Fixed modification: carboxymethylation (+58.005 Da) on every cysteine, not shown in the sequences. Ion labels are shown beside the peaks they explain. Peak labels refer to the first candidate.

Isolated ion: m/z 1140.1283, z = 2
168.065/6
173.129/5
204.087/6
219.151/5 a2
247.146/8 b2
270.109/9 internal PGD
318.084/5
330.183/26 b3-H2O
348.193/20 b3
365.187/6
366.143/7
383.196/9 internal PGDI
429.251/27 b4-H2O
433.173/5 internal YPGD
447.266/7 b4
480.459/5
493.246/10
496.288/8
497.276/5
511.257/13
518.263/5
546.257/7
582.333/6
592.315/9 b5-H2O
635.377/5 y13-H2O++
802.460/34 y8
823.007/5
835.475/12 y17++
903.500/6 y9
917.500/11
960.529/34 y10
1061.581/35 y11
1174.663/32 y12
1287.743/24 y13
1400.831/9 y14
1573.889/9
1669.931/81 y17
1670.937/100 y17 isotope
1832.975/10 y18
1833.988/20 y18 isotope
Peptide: FVTVYPGDIILTGTPAGVGVFR
Estimated confidence: very high, 99%
Modified residues: none; Order not fixed by the main ion series: F1-V2, P6-D8, P15-R22

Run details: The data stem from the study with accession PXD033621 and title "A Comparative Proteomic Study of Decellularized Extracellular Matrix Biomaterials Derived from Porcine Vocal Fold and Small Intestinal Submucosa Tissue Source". Sampled organism(s): Sus scrofa. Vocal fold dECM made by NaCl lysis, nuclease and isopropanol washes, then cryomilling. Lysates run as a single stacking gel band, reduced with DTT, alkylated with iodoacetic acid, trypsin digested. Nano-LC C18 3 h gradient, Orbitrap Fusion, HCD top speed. Sample conditions: material: vocal fold; treatment: decellularized. The digestion used trypsin. MS instrument: Orbitrap Fusion.